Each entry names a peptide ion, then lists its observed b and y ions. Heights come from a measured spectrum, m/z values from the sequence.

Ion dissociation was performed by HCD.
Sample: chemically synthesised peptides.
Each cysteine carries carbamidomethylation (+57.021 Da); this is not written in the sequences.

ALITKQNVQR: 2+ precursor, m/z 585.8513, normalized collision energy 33
• 175.119 → 110 y1
• 185.128 → 430 b2
• 298.213 → 130 b3
• 303.178 → 70 y2
• 386.725 → 180 y6++
• 399.260 → 100 b4
• 402.246 → 60 y3
• 437.249 → 420 y7++
• 493.791 → 450 y8++
• 516.289 → 210 y4
• 527.355 → 10 b5
• 550.333 → 150 y9++
• 644.347 → 680 y5
• 655.414 → 30 b6
• 769.457 → 10 b7
• 772.442 → 450 y6
• 868.525 → 10 b8
• 873.490 → 1000 y7
• 986.574 → 350 y8
• 996.584 → 10 b9

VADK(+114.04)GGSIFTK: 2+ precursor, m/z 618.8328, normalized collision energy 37
• 147.113 → 310 y1
• 171.113 → 190 b2
• 248.160 → 430 y2
• 286.140 → 60 b3
• 395.229 → 350 y3
• 476.267 → 140 y8++
• 508.313 → 70 y4
• 528.278 → 40 b4
• 585.299 → 30 b5
• 595.345 → 50 y5
• 652.366 → 170 y6
• 709.388 → 1000 y7
• 842.437 → 40 b8
• 951.526 → 150 y8
• 1066.553 → 160 y9
• 1137.590 → 80 y10

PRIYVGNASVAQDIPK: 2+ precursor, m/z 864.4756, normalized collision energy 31
• 147.113 → 110 y1
• 244.166 → 1000 y2
• 254.161 → 40 b2
• 357.250 → 110 y3
• 367.245 → 20 b3
• 472.277 → 40 y4
• 479.759 → 40 b9++
• 529.293 → 20 b10++
• 530.309 → 20 b4
• 564.812 → 20 b11++
• 628.841 → 20 b12++
• 629.377 → 50 b5
• 671.372 → 30 y6
• 686.354 → 220 b13++
• 800.441 → 40 b7
• 857.473 → 10 y8
• 871.478 → 30 b8
• 958.510 → 70 b9
• 1057.579 → 90 b10
• 1128.616 → 70 b11
• 1256.675 → 40 b12
• 1371.702 → 460 b13
• 1484.786 → 200 b14

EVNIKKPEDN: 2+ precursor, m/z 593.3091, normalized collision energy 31
• 133.061 → 200 y1
• 229.118 → 330 b2
• 248.088 → 150 y2
• 343.161 → 610 b3
• 422.232 → 120 y7++
• 456.245 → 90 b4
• 474.183 → 720 y4
• 479.254 → 720 y8++
• 527.282 → 390 b9++
• 528.788 → 320 y9++
• 602.278 → 540 y5
• 712.435 → 100 b6
• 730.373 → 1000 y6
• 843.457 → 400 y7
• 938.531 → 70 b8
• 957.500 → 580 y8

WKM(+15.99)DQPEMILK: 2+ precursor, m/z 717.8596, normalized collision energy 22
• 147.113 → 240 y1
• 260.197 → 220 y2
• 315.182 → 500 b2
• 373.281 → 70 y3
• 462.217 → 50 b3
• 504.321 → 100 y4
• 577.244 → 300 b4
• 588.265 → 70 b9++
• 624.820 → 400 y10++
• 644.807 → 130 b10++
• 705.302 → 340 b5
• 730.417 → 540 y6
• 858.475 → 360 y7
• 973.502 → 300 y8
• 1120.538 → 1000 y9
• 1175.522 → 200 b9
• 1288.606 → 180 b10

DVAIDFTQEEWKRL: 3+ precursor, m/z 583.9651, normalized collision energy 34
• 132.102 → 110 y1
• 215.103 → 1000 b2
• 286.140 → 440 b3
• 288.203 → 270 y2
• 399.224 → 20 b4
• 416.298 → 150 y3
• 494.764 → 90 y7++
• 545.288 → 340 y8++
• 602.377 → 270 y4
• 618.822 → 410 y9++
• 676.336 → 710 y10++
• 731.420 → 270 y5
• 732.878 → 260 y11++
• 768.396 → 420 y12++
• 860.462 → 370 y6
• 988.521 → 320 y7
• 1089.569 → 330 y8
• 1236.637 → 100 y9
• 1351.664 → 130 y10

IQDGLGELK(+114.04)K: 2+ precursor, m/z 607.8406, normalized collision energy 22
• 147.113 → 90 y1
• 242.150 → 540 b2
• 357.177 → 140 b3
• 389.251 → 50 y2
• 414.198 → 70 b4
• 487.269 → 20 y8++
• 502.335 → 70 y3
• 527.282 → 100 b5
• 551.299 → 280 y9++
• 584.304 → 20 b6
• 631.377 → 70 y4
• 688.399 → 440 y5
• 713.346 → 40 b7
• 801.483 → 60 y6
• 826.430 → 20 b8
• 858.504 → 230 y7
• 973.531 → 1000 y8
• 1068.568 → 90 b9
• 1101.590 → 50 y9